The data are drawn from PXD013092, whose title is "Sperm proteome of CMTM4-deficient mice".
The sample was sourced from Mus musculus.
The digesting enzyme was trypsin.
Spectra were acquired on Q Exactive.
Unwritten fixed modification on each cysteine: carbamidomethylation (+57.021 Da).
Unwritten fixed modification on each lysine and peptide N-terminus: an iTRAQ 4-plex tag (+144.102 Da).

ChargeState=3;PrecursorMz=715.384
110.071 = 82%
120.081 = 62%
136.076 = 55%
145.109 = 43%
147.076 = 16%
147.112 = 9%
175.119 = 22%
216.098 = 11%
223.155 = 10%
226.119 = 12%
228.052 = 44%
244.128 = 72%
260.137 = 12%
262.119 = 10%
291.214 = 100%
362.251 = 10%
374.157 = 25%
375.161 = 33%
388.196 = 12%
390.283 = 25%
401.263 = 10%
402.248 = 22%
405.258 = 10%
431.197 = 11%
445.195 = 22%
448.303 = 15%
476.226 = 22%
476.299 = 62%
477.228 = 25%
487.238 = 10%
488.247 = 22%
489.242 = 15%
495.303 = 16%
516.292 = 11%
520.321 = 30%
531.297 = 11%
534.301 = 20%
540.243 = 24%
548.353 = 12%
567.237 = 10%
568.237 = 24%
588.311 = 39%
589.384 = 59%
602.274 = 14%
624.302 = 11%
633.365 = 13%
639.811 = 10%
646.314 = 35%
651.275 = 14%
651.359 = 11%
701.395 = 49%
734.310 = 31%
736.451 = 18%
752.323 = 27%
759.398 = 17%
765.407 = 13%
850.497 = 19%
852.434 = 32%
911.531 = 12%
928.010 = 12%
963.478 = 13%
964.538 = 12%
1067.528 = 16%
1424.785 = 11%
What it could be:
1) IAFIFNNLSQSNMTQK (prob. 0.99)
Modified residues: only the fixed ones
Monoisotopic mass: 2143.1339 Da
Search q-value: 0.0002
Protein's organism: Mus musculus
Precursor neutral mass: 2143.130 Da
Residues whose order the peaks leave open: I1-F3, S9-Q10, T14-Q15
Annotation: immonium F 120.081; whole tag 145.109; y1+ 291.214; y2-H2O+ 401.263; y2-NH3+ 402.248; a3+ 448.303; b3+ 476.299; IFNN internal 489.242; y3+ 520.321; b4+ 589.384; y4+ 651.359; b5+ 736.451; y5+ 765.407; b6+ 850.497; y6+ 852.434; y7-NH3+ 963.478; b7+ 964.538; y8+ 1067.528